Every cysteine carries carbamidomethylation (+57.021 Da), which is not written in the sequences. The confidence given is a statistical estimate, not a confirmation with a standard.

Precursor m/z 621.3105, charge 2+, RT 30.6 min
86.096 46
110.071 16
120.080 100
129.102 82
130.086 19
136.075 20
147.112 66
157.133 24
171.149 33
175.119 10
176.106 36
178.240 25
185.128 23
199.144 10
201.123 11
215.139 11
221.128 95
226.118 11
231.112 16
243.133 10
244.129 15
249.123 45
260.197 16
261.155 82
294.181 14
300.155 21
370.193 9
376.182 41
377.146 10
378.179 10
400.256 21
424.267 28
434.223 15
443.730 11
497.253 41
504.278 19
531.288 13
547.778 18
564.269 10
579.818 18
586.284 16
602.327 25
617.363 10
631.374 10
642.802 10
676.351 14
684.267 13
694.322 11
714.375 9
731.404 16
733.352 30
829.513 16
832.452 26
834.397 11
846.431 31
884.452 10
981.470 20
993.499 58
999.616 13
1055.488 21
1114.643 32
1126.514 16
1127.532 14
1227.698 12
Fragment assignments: 147.112 y1+; 261.155 y2+; 376.182 y3+; 504.278 y4+; 617.363 y5+; 731.404 y6+; 846.431 y7+; 993.499 y8+; 497.253 y8++; 547.778 y9++; 249.123 b2+; 981.470 b8+; 129.102 y1-H2O+; 130.086 y1-NH3+; 244.129 y2-NH3+; 714.375 y6-NH3+; 231.112 b2-H2O+; 378.179 b3-H2O+; 221.128 a2+; 377.146 internal FDN; 86.096 immonium L/I; 120.080 immonium F
ID: FTFDNLKDNK
Assignment confidence: 99%
Monoisotopic mass: 1240.6088 Da | Precursor mass error: -1.9 ppm | Cleavages seen: 9 of 9 | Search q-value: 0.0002 | Neutral mass: 1240.606 Da

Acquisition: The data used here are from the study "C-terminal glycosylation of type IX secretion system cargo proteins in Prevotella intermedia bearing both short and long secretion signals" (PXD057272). The analysed material came from Prevotella intermedia ATCC 25611 = DSM 20706. Recorded for this sample: strain: ATCC 25611; medium: brain-heart infusion and tryptic soy broth with hemin, vitamin K and cysteine; time: 24 h growth. The digesting enzyme was trypsin. Instrument: Orbitrap Fusion Lumos (fragmentation by HCD).